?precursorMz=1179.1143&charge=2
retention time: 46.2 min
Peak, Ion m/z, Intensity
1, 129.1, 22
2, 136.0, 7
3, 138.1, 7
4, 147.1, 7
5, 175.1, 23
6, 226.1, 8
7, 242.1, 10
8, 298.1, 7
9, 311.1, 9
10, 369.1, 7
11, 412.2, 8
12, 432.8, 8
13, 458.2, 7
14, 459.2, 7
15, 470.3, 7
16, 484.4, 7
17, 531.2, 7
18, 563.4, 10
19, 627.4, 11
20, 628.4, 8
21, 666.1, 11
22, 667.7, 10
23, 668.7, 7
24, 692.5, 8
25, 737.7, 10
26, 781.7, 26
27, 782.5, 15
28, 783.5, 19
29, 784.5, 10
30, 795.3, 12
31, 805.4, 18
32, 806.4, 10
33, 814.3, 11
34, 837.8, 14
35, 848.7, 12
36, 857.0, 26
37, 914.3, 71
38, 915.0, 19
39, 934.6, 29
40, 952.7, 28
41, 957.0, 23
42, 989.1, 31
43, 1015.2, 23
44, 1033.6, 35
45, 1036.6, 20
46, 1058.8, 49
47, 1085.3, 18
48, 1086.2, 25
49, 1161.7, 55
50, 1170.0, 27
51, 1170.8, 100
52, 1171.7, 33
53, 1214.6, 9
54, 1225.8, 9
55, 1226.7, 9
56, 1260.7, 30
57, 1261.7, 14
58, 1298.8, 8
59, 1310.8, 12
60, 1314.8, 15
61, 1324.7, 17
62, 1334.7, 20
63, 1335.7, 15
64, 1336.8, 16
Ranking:
#1 LQSSDGGPLNKQVVENQQLFR (confidence 0.99)
Modified residues: none
Elemental formula: C101H165N31O34
Monoisotopic mass: 2356.2135 Da
Precursor mass error: +0.2 ppm
Share of listed intensity explained: 37%
Bonds covered: 11 of 20
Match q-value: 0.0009
Protein: Microtubule cross-linking factor 1 (Mtcl1, Q3UHU5)
Neutral mass: 2356.214 Da
Explained peaks:
175.1  y1
242.1  b2
311.1  b3-H2O
531.2  b5
563.4  y4
627.4  b7-H2O
805.4  y6
806.4  y6 isotope
857.0  y14²⁺
914.3  y16²⁺
934.6  y7
1015.2  y18²⁺
1033.6  y8
1058.8  y19²⁺
1170.0  prec-H2O²⁺
1225.8  b12
1260.7  y10
1261.7  y10 isotope
1324.7  b13

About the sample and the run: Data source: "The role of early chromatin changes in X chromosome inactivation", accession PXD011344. Origin (species): Mus musculus. Sample details: strain: TX1072 female embryonic stem cell line or derived clone; material: embryonic stem cell nuclear extract; extract: anti-FLAG immunoprecipitation, on-bead digest. Digestion protease: trypsin. Mass spectrometer: Orbitrap Fusion. Fragmentation method: HCD. Expect fragment mass errors of up to 0.5 m/z.